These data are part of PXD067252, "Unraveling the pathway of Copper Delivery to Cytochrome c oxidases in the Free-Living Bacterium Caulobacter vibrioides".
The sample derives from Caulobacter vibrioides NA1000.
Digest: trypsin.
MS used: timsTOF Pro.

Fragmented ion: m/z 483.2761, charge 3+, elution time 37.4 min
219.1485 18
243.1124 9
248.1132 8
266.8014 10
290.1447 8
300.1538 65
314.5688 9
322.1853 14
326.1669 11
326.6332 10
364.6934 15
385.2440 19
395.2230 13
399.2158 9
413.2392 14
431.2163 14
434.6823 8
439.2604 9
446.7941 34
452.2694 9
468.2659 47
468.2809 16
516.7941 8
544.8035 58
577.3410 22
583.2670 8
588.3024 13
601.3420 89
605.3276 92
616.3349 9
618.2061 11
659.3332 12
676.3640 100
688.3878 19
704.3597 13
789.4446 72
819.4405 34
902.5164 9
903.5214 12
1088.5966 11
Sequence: FVIGELLAHGHVR, 0.99
Modified residues: none
Elemental formula: C67H106N20O16
Matched intensity: 67%
Cleavages seen: 7 of 12
Protein match: DegQ-family trypsin-like serine prototease (CCNA_00738, A0A0H3C5F5)
Residues: 249-261
Taxon: Caulobacter vibrioides
Neutral mass: 1446.806 Da
Order taken from the database: F1-V2, G4-E5, G10-R13
Fragment assignments:
219.1485 18 a(2)
243.1124 9 ?
248.1132 8 ?
266.8014 10 ?
290.1447 8 ?
300.1538 65 internal IGE
314.5688 9 ?
322.1853 14 internal LAH
326.1669 11 ?
326.6332 10 ?
364.6934 15 ?
385.2440 19 ?
395.2230 13 y(7)(2+)
399.2158 9 ?
413.2392 14 internal IGEL
431.2163 14 internal HGHV
434.6823 8 ?
439.2604 9 ?
446.7941 34 ?
452.2694 9 ?
468.2659 47 y(4)
468.2809 16 ?
516.7941 8 ?
544.8035 58 y(10)(2+)
577.3410 22 ?
583.2670 8 ?
588.3024 13 y(5)-NH3
601.3420 89 y(11)(2+)
605.3276 92 y(5)
616.3349 9 ?
618.2061 11 ?
659.3332 12 y(6)-NH3
676.3640 100 y(6)
688.3878 19 ?
704.3597 13 ?
789.4446 72 y(7)
819.4405 34 ?
902.5164 9 y(8)
903.5214 12 ?
1088.5966 11 y(10)